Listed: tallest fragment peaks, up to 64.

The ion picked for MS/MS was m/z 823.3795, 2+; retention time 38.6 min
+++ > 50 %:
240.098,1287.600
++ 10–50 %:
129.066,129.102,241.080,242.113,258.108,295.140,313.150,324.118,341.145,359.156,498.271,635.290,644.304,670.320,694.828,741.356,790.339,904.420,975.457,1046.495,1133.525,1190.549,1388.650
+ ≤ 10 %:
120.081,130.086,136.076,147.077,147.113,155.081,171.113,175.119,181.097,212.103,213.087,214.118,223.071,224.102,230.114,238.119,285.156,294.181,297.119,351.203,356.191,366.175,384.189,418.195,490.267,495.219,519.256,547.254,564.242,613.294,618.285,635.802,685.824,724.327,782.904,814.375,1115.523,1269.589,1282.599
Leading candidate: EQTPGSAAYAGDFGFK
Assignment confidence: confident, 99%
Mods: none | Molecular formula: C74H104N18O25 | Monoisotopic mass: 1644.7420 Da | Bond coverage: 14 of 15 | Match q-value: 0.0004 | Observed mass: 1644.744 Da | Residues the ladder does not order: E1-Q2
Matched peaks:
- y1, 147.113
- y2, 294.181
- y3, 351.203
- y4, 498.271
- y5, 613.294
- y6, 670.320
- y7, 741.356
- y8, 904.420
- y9, 975.457
- y10, 1046.495
- y11, 1133.525
- y12, 1190.549
- y13, 1287.600
- y13 2+, 644.304
- y14, 1388.650
- y14 2+, 694.828
- b2, 258.108
- b3, 359.156
- y1-H2O, 129.102
- y1-NH3, 130.086
- y11-H2O, 1115.523
- y13-H2O, 1269.589
- y14-H2O 2+, 685.824
- b2-H2O, 240.098
- b2-NH3, 241.080
- b3-H2O, 341.145
- b5-H2O, 495.219
- b8-H2O, 724.327
- a2, 230.114
- parent-H2O 2+, 814.375
- int. AG, 129.066
- int. PG, 155.081
- int. PGS-H2O, 224.102
- int. PGS, 242.113
- int. PGSA, 313.150
- int. QTPG, 384.189
- int. PGSAAY, 547.254
- immonium F, 120.081
- immonium Y, 136.076

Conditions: For digestion, trypsin was used. Precursor fragmentation: HCD.